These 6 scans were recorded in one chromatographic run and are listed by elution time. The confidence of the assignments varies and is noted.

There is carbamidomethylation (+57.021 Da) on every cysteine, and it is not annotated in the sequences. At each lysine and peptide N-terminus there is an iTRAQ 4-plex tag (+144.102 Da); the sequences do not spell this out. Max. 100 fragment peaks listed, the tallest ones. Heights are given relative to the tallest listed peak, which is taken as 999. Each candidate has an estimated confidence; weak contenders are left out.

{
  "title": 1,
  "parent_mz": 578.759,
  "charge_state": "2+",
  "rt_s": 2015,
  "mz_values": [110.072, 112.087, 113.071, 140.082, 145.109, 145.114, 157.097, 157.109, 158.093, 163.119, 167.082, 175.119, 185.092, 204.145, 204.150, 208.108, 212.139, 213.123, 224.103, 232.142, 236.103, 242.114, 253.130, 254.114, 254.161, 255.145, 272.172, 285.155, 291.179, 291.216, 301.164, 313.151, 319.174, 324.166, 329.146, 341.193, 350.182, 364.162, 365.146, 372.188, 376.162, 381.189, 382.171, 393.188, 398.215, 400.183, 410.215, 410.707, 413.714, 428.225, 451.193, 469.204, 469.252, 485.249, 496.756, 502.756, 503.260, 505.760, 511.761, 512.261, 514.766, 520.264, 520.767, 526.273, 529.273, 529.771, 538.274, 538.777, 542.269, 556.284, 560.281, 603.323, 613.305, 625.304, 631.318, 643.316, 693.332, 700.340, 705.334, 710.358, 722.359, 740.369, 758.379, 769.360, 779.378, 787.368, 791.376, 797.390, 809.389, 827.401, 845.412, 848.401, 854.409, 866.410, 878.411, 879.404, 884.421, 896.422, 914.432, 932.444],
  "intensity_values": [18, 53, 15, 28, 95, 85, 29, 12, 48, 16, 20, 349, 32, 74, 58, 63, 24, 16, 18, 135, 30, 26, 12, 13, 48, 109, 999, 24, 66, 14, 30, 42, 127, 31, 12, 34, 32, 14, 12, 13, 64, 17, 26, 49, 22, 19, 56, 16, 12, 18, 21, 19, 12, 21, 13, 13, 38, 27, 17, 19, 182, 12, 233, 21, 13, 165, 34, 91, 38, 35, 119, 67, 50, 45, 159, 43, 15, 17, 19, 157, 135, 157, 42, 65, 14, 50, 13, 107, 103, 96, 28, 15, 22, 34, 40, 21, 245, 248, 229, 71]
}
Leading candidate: SSPSGASS(+79.97)PR 0.98
Molecular formula: C40[13C]3H74N14[15N]O20P; Calculated monoisotopic mass: 1155.5043 Da; Taxon: Mus musculus; Order not fixed by the main ion series: P3-S4, S7-S8
Peak identities: 175.119 y1 +R, 272.172 y2 +P, 232.142 b1 +S, 319.174 b2 +S, 503.260 b4 +PS, 560.281 b5 +G, 631.318 b6 +A, 157.109 y1-H2O, 158.093 y1-NH3, 254.161 y2-H2O, 255.145 y2-NH3, 341.193 y3-H3PO4, 428.225 y4-H3PO4, 556.284 y6-H3PO4, 643.316 y7-H3PO4, 740.369 y8-H3PO4, 827.401 y9-H3PO4, 301.164 b2-H2O, 398.215 b3-H2O, 485.249 b4-H2O, 542.269 b5-H2O, 613.305 b6-H2O, 700.340 b7-H2O, 787.368 b8-H3PO4, 884.421 b9-H3PO4, 204.145 a1, 291.179 a2, 603.323 a6, 529.771 prec-H3PO4++, 157.097 internal SP-CO, 167.082 internal SP-H2O, 185.092 internal SP, 224.103 internal PSG-H2O, 242.114 internal PSG, 313.151 internal PSGA, 329.146 internal SPSG, 400.183 internal PSGAS, 112.087 Imm-R-NH3, 145.109 whole tag

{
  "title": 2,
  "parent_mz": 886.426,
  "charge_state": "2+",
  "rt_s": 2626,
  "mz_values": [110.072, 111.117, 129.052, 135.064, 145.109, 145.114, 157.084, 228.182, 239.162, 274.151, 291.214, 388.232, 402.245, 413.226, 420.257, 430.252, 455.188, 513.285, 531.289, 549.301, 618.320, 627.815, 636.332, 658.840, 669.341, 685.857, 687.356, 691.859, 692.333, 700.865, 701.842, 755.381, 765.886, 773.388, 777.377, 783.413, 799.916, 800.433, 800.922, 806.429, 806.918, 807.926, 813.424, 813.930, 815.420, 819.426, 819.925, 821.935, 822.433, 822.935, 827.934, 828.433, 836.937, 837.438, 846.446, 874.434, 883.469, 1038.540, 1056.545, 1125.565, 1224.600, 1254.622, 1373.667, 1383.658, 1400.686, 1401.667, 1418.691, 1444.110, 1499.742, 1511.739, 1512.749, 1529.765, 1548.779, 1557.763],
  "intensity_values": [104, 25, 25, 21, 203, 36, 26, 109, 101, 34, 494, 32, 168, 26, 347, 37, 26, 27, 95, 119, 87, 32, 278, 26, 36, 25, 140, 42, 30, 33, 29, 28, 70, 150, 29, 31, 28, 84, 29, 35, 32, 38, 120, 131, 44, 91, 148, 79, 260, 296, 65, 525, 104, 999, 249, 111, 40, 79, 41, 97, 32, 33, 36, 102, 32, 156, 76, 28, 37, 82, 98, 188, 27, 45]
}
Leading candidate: ERTSS(+79.97)LTHSEEK 0.65; alternatively ERTS(+79.97)SLTHSEEK 0.15; alternatively ERT(+79.97)SSLTHSEEK 0.15
Taxon: Mus musculus
Peak identities (first sequence): 291.214 y1 +K, 420.257 y2 +E, 549.301 y3 +E, 636.332 y4 +S, 773.388 y5 +H, 874.434 y6 +T, 274.151 b1 +E, 430.252 b2 +R, 402.245 y2-H2O, 531.289 y3-H2O, 618.320 y4-H2O, 755.381 y5-H2O, 1056.545 y8-H3PO4, 700.865 y11-H3PO4++, 413.226 b2-NH3, 513.285 b3-H2O, 687.356 b5-H3PO4, 800.433 b6-H3PO4, 1038.540 b8-H3PO4, 1125.565 b9-H3PO4, 1254.622 b10-H3PO4, 627.815 b10-H3PO4++, 1383.658 b11-H3PO4, 692.333 b11-H3PO4++, 837.438 prec-H3PO4++, 455.188 internal THSE, 110.072 Imm-H, 145.109 whole tag

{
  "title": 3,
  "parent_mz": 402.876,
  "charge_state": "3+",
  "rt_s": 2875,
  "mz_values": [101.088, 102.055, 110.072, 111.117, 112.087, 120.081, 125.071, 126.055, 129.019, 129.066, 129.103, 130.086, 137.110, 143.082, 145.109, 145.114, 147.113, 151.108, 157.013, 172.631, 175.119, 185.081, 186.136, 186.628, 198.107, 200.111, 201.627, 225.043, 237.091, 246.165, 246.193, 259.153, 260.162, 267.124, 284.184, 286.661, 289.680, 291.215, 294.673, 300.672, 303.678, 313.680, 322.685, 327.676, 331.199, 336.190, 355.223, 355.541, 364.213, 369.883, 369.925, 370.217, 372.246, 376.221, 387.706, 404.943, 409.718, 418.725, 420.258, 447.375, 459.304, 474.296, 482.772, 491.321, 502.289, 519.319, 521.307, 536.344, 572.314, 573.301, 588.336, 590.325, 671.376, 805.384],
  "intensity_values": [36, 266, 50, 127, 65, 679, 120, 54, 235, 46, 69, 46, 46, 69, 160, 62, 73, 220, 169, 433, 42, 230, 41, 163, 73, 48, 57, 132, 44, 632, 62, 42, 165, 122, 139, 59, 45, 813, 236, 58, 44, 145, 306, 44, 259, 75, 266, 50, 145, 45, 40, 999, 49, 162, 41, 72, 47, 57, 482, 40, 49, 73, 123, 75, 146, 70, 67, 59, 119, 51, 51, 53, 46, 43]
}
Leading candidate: RAFS(+79.97)TEK 0.98
Molecular formula: C44[13C]6H84N13[15N]2O17P; Calculated monoisotopic mass: 1205.6049 Da; Taxon: Mus musculus; Order not fixed by the main ion series: none
Peak identities: 291.215 y1 +K, 420.258 y2 +E, 521.307 y3 +T, 151.108 b1++ +R, 372.246 b2 +A, 186.628 b2++, 519.319 b3 +F, 260.162 b3++, 201.627 y2-H2O++, 590.325 y4-H3PO4, 355.223 b2-NH3, 502.289 b3-NH3, 588.336 b4-H3PO4, 294.673 b4-H3PO4++, 409.718 b6-H3PO4++, 491.321 a3, 370.217 prec-H3PO4+++, 102.055 Imm-E, 112.087 Imm-R-NH3, 120.081 Imm-F, 145.109 whole tag

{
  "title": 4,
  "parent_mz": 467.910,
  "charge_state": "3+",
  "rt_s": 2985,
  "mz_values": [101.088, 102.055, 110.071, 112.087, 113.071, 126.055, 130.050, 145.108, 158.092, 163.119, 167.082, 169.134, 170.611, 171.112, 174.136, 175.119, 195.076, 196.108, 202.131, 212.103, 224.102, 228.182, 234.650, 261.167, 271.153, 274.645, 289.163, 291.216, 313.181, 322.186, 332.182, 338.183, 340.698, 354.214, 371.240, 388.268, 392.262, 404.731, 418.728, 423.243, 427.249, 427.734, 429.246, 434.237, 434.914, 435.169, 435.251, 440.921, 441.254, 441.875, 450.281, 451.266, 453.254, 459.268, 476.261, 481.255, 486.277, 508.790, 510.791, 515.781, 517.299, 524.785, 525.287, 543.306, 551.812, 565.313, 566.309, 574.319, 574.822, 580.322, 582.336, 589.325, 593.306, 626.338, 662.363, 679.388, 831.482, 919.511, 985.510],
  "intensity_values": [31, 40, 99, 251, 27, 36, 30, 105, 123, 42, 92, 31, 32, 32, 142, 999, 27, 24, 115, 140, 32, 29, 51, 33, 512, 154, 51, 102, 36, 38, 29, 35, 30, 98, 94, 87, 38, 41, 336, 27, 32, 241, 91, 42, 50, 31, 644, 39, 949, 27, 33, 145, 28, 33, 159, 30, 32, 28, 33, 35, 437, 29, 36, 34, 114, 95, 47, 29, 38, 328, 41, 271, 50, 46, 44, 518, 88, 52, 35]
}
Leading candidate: GS(+79.97)PTRPNPPVR 0.99
Molecular formula: C54[13C]3H97N19[15N]O19P; Calculated monoisotopic mass: 1400.7047 Da; Taxon: Mus musculus; Order not fixed by the main ion series: P3-R5, P9-V10
Peak identities: 175.119 y1 +R, 371.240 y3 +PV, 234.650 y4++ +P, 582.336 y5 +N, 679.388 y6 +P, 517.299 y9++ +PTR, 202.131 b1 +G, 158.092 y1-NH3, 354.214 y3-NH3, 450.281 y4-H2O, 451.266 y4-NH3, 565.313 y5-NH3, 662.363 y6-NH3, 919.511 y8-NH3, 508.790 y9-NH3++, 551.812 y10-H3PO4++, 271.153 b2-H3PO4, 313.181 b5-H3PO4++, 418.728 b7-H3PO4++, 515.781 b9-H3PO4++, 174.136 a1, 435.251 prec-H3PO4+++, 212.103 internal PN, 112.087 Imm-R-NH3, 145.108 whole tag

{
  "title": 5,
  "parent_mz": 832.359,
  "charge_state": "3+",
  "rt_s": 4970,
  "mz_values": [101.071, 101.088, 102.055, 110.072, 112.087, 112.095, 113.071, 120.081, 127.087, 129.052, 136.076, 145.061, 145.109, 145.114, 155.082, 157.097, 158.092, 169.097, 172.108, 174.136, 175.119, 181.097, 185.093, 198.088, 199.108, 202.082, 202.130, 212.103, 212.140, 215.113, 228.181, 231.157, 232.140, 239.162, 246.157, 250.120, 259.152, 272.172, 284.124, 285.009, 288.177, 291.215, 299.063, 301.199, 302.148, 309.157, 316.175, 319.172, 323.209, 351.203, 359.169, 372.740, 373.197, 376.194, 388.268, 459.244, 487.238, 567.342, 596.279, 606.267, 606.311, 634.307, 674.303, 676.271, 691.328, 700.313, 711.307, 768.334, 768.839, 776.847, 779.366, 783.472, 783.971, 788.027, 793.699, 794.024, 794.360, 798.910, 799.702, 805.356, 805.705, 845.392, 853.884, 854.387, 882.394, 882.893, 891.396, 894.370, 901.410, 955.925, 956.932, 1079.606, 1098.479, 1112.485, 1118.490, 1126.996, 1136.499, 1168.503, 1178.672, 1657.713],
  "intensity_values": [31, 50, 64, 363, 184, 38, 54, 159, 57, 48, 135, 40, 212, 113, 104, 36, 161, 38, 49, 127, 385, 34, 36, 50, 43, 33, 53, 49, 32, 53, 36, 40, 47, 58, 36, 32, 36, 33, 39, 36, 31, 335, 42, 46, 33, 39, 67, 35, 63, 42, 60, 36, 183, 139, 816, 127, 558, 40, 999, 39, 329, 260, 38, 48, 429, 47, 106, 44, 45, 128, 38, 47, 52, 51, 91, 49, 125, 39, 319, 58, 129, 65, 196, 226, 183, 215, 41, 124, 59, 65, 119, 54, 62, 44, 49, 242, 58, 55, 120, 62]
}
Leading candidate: GGGGNFGPGPGSNFRGGS(+79.97)DGYGSGR 0.90; alternatively GGGGNFGPGPGS(+79.97)NFRGGSDGYGSGR 0.05
Molecular formula: C98[13C]3H148N34[15N]O38P; Calculated monoisotopic mass: 2494.0533 Da; Taxon: Mus musculus; Order not fixed by the main ion series: P8-S18, G20-Y21
Peak identities (first sequence): 175.119 y1 +R, 232.140 y2 +G, 319.172 y3 +S, 376.194 y4 +G, 596.279 y6 +GY, 711.307 y7 +D, 202.130 b1 +G, 259.152 b2 +G, 316.175 b3 +G, 373.197 b4 +G, 487.238 b5 +N, 634.307 b6 +F, 691.328 b7 +G, 158.092 y1-NH3, 215.113 y2-NH3, 302.148 y3-NH3, 359.169 y4-NH3, 894.370 y10-H3PO4, 776.847 y16-H3PO4++, 805.356 y17-H3PO4++, 853.884 y18-H3PO4++, 882.394 y19-H3PO4++, 955.925 y20-H3PO4++, 1098.479 y24-H3PO4++, 674.303 b7-NH3, 901.410 b19-H3PO4++, 174.136 a1, 231.157 a2, 288.177 a3, 459.244 a5, 606.311 a6, 799.702 prec-H3PO4+++, 127.087 internal GP-CO, 145.061 internal GS, 155.082 internal GP, 202.082 internal SN, 212.103 internal GPG, 309.157 internal GPGP, 112.087 Imm-R-NH3, 120.081 Imm-F, 136.076 Imm-Y, 145.109 whole tag, 854.387 y18-H3PO4++ M+1, 882.893 y19-H3PO4++ M+1

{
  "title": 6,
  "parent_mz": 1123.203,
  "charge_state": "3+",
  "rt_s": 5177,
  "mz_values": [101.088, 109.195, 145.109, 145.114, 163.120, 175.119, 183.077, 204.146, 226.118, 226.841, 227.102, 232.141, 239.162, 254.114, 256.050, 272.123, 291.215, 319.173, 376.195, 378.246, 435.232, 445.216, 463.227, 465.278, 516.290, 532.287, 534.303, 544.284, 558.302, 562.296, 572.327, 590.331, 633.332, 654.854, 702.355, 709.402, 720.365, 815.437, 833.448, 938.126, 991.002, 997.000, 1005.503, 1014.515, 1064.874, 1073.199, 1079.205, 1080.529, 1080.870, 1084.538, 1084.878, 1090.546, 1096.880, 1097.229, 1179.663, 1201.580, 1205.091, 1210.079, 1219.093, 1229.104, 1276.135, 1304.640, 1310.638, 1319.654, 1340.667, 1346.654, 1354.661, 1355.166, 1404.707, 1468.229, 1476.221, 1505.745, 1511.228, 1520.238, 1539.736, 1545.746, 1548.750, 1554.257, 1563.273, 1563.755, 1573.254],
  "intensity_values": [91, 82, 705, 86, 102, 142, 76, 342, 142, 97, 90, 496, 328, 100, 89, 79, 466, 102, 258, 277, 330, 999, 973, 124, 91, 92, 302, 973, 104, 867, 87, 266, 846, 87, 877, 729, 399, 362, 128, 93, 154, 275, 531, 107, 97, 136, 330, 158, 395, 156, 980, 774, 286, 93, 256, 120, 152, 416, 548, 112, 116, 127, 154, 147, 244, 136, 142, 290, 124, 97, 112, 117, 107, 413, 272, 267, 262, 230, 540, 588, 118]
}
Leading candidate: SSGSVASLPQS(+79.97)DRSSSSSQESLNRPFSSK 0.45; alternatively SSGSVASLPQSDRS(+79.97)SSSSQESLNRPFSSK 0.15; alternatively SSGSVASLPQSDRSS(+79.97)SSSQESLNRPFSSK 0.10; alternatively SSGSVASLPQSDRSSS(+79.97)SSQESLNRPFSSK 0.10
Peak identities (first sequence): 291.215 y1 +K, 378.246 y2 +S, 465.278 y3 +S, 709.402 y5 +PF, 1179.663 y9, 590.331 y9++, 654.854 y10++ +E, 1014.515 y17++, 232.141 b1 +S, 319.173 b2 +S, 376.195 b3 +G, 463.227 b4 +S, 562.296 b5 +V, 633.332 b6 +A, 720.365 b7 +S, 833.448 b8 +L, 1005.503 y17-H2O++, 1219.093 y21-H3PO4++, 1354.661 y24-H3PO4++, 1476.221 y27-H3PO4++, 445.216 b4-H2O, 544.284 b5-H2O, 702.355 b7-H2O, 815.437 b8-H2O, 204.146 a1, 435.232 a4, 534.303 a5, 1090.546 prec-H3PO4+++, 226.118 internal PQ, 145.109 whole tag, 1355.166 y24-H3PO4++ M+1

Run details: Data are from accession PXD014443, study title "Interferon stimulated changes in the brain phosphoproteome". This one is from Mus musculus. Experimental condition: material: primary astrocytes; extract: singly phosphorylated peptides; fraction: 2. Digestion was done with trypsin. Note that the instrument was Q Exactive.